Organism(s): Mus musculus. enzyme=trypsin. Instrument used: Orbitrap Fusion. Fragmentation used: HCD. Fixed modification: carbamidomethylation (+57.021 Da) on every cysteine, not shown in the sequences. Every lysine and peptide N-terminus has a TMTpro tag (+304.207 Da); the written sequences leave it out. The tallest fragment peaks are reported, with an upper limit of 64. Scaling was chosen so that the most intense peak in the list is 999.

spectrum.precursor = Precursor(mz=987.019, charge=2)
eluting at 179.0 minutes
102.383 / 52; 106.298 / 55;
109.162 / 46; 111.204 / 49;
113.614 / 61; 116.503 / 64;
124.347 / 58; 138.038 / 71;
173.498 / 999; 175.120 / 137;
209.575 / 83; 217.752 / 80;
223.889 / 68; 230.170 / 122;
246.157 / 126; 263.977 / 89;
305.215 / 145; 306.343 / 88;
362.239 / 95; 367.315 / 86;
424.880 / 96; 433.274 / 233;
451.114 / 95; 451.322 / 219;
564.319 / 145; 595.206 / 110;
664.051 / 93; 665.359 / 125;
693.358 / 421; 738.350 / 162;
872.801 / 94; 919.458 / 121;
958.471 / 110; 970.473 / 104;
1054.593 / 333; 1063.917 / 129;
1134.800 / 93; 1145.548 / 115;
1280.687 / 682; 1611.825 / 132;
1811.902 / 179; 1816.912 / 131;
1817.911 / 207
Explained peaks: [(175.120, "y1 +R"), (246.157, "y2 +A"), (1054.593, "y9"), (1280.687, "y11 +PE"), (1611.825, "y14 +AME"), (362.239, "b1 +G"), (433.274, "b2 +A"), (564.319, "b3 +M"), (693.358, "b4 +E"), (919.458, "b6 +PE"), (1145.548, "b8 +PE"), (305.215, "cleaved tag")]
Interpretation: GAMEPEPEVLLQEAR, 99%
Theoretical neutral mass: 1972.0260 Da
Intensity explained: 40%
Protein match: Cytokine receptor-like factor 3 (Crlf3, Q9Z2L7)
Measured neutral mass: 1972.023 Da
Stretches of unproven order: P5-E6, P7-E8, V9-E13